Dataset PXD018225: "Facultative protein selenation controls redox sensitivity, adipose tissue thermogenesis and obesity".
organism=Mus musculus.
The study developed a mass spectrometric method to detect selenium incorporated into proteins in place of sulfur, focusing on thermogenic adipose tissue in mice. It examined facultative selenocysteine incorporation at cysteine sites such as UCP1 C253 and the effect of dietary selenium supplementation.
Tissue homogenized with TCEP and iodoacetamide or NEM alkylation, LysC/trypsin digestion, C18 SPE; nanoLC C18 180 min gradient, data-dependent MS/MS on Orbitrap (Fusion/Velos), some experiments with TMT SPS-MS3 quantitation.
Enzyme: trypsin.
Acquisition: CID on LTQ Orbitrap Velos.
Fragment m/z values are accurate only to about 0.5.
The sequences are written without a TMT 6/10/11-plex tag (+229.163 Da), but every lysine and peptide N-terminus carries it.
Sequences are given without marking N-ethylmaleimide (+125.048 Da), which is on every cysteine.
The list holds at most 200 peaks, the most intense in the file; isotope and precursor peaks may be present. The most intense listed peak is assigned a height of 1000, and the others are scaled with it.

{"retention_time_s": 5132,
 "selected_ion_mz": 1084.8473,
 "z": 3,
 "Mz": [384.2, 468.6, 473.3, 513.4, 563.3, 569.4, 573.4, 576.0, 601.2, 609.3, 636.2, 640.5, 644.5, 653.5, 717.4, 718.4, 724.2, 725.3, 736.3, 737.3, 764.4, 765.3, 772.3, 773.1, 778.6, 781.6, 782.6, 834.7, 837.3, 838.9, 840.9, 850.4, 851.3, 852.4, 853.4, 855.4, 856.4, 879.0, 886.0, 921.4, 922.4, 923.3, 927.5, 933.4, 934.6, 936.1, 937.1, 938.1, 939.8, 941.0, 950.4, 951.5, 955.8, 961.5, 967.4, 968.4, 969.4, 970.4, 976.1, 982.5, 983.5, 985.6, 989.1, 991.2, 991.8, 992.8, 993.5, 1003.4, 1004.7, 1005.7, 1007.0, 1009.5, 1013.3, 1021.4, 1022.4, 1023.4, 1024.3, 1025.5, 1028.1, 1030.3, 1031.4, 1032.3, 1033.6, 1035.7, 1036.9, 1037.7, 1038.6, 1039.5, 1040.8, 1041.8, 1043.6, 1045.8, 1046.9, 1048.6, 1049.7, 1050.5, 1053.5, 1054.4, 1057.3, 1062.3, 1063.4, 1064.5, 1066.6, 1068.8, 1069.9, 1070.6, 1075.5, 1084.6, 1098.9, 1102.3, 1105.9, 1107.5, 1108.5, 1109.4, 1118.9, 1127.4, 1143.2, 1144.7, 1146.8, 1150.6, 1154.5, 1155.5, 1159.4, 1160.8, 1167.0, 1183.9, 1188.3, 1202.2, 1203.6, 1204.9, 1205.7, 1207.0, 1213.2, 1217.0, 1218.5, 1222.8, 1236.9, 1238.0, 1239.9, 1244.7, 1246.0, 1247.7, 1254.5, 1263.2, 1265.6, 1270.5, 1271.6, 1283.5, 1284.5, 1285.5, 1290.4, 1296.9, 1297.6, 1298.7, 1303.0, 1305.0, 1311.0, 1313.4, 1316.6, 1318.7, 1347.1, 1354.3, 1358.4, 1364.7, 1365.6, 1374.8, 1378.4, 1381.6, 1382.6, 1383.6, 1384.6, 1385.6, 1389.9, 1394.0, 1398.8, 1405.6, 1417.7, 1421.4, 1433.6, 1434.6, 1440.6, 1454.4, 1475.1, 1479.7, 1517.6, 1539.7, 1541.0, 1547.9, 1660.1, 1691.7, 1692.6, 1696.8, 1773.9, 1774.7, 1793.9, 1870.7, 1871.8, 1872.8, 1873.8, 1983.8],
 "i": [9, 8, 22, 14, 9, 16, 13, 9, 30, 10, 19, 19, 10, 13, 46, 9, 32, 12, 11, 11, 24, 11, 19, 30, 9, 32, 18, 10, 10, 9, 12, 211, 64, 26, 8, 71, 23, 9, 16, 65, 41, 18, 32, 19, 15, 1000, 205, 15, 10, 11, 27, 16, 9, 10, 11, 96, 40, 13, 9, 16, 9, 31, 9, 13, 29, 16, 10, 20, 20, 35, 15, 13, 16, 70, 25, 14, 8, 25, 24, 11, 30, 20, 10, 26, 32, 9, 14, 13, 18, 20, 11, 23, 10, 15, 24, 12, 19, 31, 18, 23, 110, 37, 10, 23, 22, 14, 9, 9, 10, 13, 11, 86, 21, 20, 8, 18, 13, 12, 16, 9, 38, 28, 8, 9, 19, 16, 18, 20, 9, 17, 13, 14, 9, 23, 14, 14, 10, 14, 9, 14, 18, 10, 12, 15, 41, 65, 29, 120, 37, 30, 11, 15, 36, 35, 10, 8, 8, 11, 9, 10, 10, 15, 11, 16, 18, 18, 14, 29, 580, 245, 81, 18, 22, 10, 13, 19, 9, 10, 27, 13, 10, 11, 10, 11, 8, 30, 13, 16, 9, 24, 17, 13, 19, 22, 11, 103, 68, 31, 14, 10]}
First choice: SYEDMIGEEVPPDQYYWAPLAQHER
Chance of being right: 0.99
Modifications: only the fixed ones
Chemical formula: C144[13C]4H211N34[15N]O46S
Intensity explained: 53%
Bonds covered: 14 of 24
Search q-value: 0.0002
Neutral mass: 3251.520 Da
Peak annotations:
ion	m/z
y15++	936.1
b10	1382.6
b10 13C	1383.6
y7	850.4
b9	1283.5
y15	1870.7
b6	968.4
y9	1107.5
b5	855.4
y15 13C	1871.8
y8	921.4
y10	1270.5
y7 13C	851.3
y11++	717.4
y8 13C	922.4
b6 13C	969.4
b8	1154.5
b9 13C	1284.5
b4	724.2
y16++	985.6
b24++	1539.7
b15++	991.8
y10 13C	1271.6
b8 13C	1155.5
b6-H2O	950.4
y11	1433.6
b7	1025.5
b13	1691.7
b5 13C	856.4
y9 13C	1108.5
b13 13C	1692.6
b6-H2O 13C	951.5
y11 13C	1434.6
b4 13C	725.3